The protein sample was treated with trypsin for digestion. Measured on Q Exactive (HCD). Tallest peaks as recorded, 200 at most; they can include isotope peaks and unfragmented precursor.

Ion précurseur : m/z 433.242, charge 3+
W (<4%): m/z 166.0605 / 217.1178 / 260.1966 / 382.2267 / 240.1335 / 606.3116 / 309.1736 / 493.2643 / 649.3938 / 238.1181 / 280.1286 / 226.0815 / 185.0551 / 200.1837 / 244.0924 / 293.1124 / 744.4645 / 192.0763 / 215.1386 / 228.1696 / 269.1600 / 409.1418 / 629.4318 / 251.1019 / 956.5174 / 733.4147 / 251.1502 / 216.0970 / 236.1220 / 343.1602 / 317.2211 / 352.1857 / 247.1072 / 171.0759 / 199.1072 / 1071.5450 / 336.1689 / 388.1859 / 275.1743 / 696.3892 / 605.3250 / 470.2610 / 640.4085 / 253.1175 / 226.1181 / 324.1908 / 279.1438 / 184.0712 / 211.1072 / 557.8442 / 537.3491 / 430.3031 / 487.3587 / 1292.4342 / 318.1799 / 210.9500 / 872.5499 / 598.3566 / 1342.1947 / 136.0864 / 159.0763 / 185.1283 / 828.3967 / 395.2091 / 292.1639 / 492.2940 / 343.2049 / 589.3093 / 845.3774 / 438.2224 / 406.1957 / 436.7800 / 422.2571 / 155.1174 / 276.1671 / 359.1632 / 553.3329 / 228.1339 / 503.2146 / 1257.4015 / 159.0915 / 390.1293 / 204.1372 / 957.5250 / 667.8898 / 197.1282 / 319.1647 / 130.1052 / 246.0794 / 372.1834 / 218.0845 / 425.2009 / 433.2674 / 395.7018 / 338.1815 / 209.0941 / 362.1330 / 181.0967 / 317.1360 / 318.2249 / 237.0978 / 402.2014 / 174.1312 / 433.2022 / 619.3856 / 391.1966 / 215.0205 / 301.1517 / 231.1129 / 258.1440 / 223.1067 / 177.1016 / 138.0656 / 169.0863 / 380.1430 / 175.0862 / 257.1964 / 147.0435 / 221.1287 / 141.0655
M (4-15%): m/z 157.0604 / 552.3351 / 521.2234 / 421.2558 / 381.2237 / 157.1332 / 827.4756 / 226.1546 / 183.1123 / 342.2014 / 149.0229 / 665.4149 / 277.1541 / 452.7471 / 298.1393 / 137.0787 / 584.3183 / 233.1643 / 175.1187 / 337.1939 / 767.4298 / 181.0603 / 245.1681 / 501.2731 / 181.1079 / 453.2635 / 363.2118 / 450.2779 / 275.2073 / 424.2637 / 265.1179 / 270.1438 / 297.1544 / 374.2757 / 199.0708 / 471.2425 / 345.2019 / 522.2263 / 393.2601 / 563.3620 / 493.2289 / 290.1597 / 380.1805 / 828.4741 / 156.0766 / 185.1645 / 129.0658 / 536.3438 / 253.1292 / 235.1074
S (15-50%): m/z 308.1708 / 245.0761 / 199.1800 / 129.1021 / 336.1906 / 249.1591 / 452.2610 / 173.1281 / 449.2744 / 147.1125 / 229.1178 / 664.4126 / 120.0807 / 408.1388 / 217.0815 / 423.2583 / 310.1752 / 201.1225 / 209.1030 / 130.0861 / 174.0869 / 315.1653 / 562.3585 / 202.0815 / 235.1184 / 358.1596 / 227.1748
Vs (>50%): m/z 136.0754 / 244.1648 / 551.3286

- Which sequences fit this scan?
  ILDEYLVAHPK - near certain

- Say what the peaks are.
  immonium Y: 136.08
y2: 244.16
y5: 551.33
internal VAH: 308.17
a2: 199.18
y1-H2O: 129.10
y4: 452.26
y1: 147.11
y6: 664.41
internal DEY: 408.14
y1-NH3: 130.09
internal LDE: 358.16
b2: 227.17
y5 M+1: 552.34
internal LDEY: 521.22
internal LVAH: 421.26
y3: 381.22
y7: 827.48
y2-H2O: 226.15
b3: 342.20
y6 M+1: 665.41
immonium Y M+1: 137.08
y2 M+1: 245.17
y4 M+1: 453.26
y3-H2O: 363.21
b4: 471.24
internal LDEY M+1: 522.23
y7 M+1: 828.47
y3 M+1: 382.23
internal VAH M+1: 309.17
a2 M+1: 200.18
internal DEY M+1: 409.14
y8: 956.52
y9: 1071.55
internal EYL-H2O: 388.19
b3-H2O: 324.19
b3 M+1: 343.20
internal EYL: 406.20
internal LVAH M+1: 422.26
y5++: 276.17
internal LDE M+1: 359.16
internal DEY-H2O: 390.13
y8 M+1: 957.53
y1-H2O M+1: 130.11

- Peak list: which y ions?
  y1, y2, y3, y4, y5, y6, y7, y8 and y9.